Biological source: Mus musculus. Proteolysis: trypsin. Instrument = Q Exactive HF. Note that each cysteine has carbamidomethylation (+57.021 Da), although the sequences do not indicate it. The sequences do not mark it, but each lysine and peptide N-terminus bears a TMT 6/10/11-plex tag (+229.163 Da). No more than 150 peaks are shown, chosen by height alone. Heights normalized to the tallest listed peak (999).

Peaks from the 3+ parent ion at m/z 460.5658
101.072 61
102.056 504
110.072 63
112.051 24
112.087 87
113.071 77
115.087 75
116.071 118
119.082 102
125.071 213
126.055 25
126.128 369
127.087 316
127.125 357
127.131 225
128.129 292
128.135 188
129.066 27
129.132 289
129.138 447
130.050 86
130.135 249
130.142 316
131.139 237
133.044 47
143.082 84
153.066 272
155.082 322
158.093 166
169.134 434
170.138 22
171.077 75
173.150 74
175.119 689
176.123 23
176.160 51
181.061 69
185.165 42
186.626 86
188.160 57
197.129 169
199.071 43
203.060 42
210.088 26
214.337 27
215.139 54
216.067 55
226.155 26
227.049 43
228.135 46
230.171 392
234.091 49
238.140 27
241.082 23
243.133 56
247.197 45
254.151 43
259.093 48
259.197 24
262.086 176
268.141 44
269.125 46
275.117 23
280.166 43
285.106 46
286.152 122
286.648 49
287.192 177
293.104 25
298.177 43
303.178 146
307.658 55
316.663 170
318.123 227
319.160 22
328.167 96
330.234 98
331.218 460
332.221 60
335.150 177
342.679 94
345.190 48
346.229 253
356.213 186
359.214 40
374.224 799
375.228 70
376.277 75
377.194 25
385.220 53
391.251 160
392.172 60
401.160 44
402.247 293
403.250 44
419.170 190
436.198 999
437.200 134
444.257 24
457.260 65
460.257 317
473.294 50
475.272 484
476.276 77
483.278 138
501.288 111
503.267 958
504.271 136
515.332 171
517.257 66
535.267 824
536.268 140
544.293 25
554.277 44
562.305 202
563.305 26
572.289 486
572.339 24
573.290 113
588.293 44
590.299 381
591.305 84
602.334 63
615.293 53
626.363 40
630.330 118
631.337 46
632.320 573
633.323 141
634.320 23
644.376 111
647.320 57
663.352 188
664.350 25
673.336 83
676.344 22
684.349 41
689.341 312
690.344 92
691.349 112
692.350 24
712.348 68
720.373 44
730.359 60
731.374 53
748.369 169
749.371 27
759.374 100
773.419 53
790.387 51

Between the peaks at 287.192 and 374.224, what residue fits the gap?
A difference of 87.032 is observed; it matches serine (S), residue mass 87.032.

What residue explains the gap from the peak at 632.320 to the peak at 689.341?
Spacing 57.021 -> glycine (G), residue mass 57.021.

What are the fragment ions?
436.198 [y3], 503.267 [b3], 535.267 [y4], 374.224 [b2], 175.119 [y1], 632.320 [y5], 102.056 [imm E], 572.289 [b4-H2O], 475.272 [a3], 129.138 [reporter ion], 169.134 [internal PV-CO], 230.171 [whole tag], 590.299 [b4], 126.128 [reporter ion], 127.125 [reporter ion], 155.082 [internal GP], 127.087 [internal GP-CO], 130.142 [reporter ion], 689.341 [y6], 128.129 [reporter ion], 129.132 [reporter ion], 346.229 [a2], 130.135 [reporter ion], 131.139 [reporter ion], 318.123 [y2-NH3], 127.131 [reporter ion], 562.305 [a4], 419.170 [y3-NH3], 128.135 [reporter ion], 663.352 [a5], 356.213 [b2-H2O], 287.192 [b1], 335.150 [y2], 262.086 [internal TC], 316.663 [y5++], 748.369 [b6], 197.129 [internal PV], 158.093 [y1-NH3], 633.323 [y5 isotope], 536.268 [y4 isotope], 504.271 [b3 isotope], 437.200 [y3 isotope], 573.290 [b4-H2O isotope], 691.349 [b5], 690.344 [parent++], 112.087 [imm R-NH3], 591.305 [b4 isotope], 673.336 [b5-H2O], 476.276 [a3 isotope], 375.228 [b2 isotope], 517.257 [y4-H2O], 730.359 [b6-H2O], 307.658 [y5-H2O++], 615.293 [y5-NH3], 790.387 [y7], 234.091 [internal TC-CO], 133.044 [imm C(cam)], 720.373 [a6], 298.177 [internal PVT], 280.166 [internal PVT-H2O], 254.151 [internal GPV], 749.371 [b6 isotope], 563.305 [a4 isotope], 210.088 [y3-NH3++], 664.350 [a5 isotope], 259.197 [a1], 692.350 [b5 isotope], 176.123 [y1 isotope], 634.320 [y5 2nd isotope], 170.138 [internal PV-CO isotope]

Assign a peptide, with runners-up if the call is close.
1. GSESTGPVTCR	firm

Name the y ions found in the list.
y1, y2, y3, y4, y5, y6 and y7.

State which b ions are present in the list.
b1, b2, b3, b4, b5 and b6.

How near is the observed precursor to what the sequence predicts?
Against the calculated m/z of 460.5644, the error is +3.0 ppm.